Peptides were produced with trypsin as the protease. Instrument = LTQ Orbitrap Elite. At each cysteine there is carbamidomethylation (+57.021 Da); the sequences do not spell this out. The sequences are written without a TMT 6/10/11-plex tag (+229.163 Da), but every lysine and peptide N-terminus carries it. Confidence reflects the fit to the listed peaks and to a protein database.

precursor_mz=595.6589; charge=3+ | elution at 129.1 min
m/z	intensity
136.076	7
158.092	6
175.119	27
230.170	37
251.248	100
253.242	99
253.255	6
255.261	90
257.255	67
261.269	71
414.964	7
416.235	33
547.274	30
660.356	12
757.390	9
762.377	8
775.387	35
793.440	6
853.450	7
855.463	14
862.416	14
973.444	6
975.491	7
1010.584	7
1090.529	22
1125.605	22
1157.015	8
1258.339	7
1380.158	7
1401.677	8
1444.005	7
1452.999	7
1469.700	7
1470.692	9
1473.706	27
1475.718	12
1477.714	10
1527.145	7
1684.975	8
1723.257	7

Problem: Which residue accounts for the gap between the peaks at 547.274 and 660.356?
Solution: The step is 113.082; leucine or isoleucine (L/I) has residue mass 113.084 and matches it.

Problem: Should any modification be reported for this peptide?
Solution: No reportable modification.

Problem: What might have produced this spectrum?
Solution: ADMIDSLDKYR
Probability: 0.99
Alternatives: none in contention

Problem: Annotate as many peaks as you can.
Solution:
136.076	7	imm Y
158.092	6	y1-NH3
175.119	27	y1
230.170	37	whole tag
251.248	100	n/a
253.242	99	n/a
253.255	6	n/a
255.261	90	n/a
257.255	67	n/a
261.269	71	n/a
414.964	7	n/a
416.235	33	b2
547.274	30	b3
660.356	12	b4
757.390	9	n/a
762.377	8	n/a
775.387	35	b5
793.440	6	y4-NH3
853.450	7	n/a
855.463	14	n/a
862.416	14	b6
973.444	6	n/a
975.491	7	n/a
1010.584	7	y6
1090.529	22	b8
1125.605	22	y7
1157.015	8	n/a
1258.339	7	n/a
1380.158	7	n/a
1401.677	8	n/a
1444.005	7	n/a
1452.999	7	n/a
1469.700	7	n/a
1470.692	9	n/a
1473.706	27	n/a
1475.718	12	n/a
1477.714	10	n/a
1527.145	7	n/a
1684.975	8	n/a
1723.257	7	n/a